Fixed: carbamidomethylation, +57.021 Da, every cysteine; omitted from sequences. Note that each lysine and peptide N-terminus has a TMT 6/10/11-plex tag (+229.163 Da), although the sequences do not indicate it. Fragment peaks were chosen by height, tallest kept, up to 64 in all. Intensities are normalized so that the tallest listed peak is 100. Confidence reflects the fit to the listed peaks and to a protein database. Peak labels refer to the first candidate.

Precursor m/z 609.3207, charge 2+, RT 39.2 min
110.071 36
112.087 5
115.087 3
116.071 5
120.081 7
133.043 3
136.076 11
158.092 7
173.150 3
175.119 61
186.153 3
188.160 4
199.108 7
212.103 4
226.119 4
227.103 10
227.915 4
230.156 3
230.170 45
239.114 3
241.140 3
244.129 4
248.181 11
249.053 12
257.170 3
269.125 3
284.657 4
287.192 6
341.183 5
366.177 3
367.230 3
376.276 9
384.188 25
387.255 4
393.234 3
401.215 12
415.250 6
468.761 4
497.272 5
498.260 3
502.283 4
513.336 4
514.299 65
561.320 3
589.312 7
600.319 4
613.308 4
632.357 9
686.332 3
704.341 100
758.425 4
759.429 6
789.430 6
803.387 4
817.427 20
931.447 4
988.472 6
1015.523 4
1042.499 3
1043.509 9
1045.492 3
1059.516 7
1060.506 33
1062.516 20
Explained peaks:
175.119 y1
401.215 y3
514.299 y4
803.387 y7
931.447 y8
287.192 b1
415.250 b2
502.283 b3
589.312 b4
704.341 b5
817.427 b6
158.092 y1-NH3
384.188 y3-NH3
497.272 y4-NH3
686.332 b5-H2O
387.255 a2
561.320 a4
789.430 a6
600.319 precursor-H2O^2
199.108 int PE-CO
227.103 int PE
112.087 imm. R-NH3
230.170 cleaved tag
Sequences that fit: {"GQSSDLPER": "99%"}
Molecular formula: C47[13C]4H85N14[15N]O19 | Share of listed intensity explained: 60% | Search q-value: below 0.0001 | Protein match: Actin-related protein 8 (ACTR8, Q9H981) | Location: 457-465 | Protein's organism: Homo sapiens | Neutral mass: 1216.627 Da | Order taken from the database: P7-E8

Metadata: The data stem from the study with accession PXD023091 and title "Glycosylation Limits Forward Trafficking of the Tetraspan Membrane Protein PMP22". Species: Homo sapiens. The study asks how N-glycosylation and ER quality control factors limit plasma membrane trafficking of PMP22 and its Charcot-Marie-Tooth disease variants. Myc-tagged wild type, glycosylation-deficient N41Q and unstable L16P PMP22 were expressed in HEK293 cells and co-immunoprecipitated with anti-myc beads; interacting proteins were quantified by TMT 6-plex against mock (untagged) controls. The sample: strain: HEK293; material: cell lysate; treatment: anti-myc co-immunoprecipitation (PMP22 bait); extract: anti-myc immunoprecipitate; method: TMT 6-plex, MudPIT LC-MS/MS. Protease for the digest: trypsin. Fragmentation technique: HCD.